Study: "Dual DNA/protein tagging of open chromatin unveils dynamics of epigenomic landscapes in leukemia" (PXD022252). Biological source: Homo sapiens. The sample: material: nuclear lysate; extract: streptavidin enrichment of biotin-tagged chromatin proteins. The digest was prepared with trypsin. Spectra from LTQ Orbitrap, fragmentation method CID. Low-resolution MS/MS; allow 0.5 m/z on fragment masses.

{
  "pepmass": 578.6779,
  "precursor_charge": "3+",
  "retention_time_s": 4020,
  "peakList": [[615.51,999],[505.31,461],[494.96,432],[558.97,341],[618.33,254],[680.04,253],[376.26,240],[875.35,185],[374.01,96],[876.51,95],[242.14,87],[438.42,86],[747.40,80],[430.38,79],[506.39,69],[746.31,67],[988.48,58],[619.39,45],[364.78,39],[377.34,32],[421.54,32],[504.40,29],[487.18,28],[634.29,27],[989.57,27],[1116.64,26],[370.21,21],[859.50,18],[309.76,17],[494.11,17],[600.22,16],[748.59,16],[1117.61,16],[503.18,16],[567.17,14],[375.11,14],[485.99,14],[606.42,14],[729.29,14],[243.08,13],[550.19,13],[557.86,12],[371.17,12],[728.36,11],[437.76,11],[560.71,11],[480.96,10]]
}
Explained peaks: y4++ or b4++ 374.01, y1+ 376.26, y5++ 430.38, b5++ 438.42, b6++ 494.96, y2+ or b2+ 505.31, b7++ 558.97, y8++ or b8++ 615.51, y3+ 618.33, y3+ isotope 619.39, b3+ 634.29, b9++ 680.04, y4+ 746.31, b4+ 747.40, b4+ isotope 748.59, y5+ 859.50, b5+ 875.35, b5+ isotope 876.51, b6+ 988.48, b6+ isotope 989.57, b7+ 1116.64, b7+ isotope 1117.61
Top candidate: [+229.1629]-FQELQLQLEK[+229.1629], near certain, 99%
PTMs: a TMT 6/10/11-plex tag on the N-terminus and a TMT 6/10/11-plex tag on K10
Calculated monoisotopic mass: 1733.0129 Da
Precursor mass error: -0.6 ppm
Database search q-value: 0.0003
Protein: Centromere protein F (CENPF, P49454)
Residues: 315-324
Species: Homo sapiens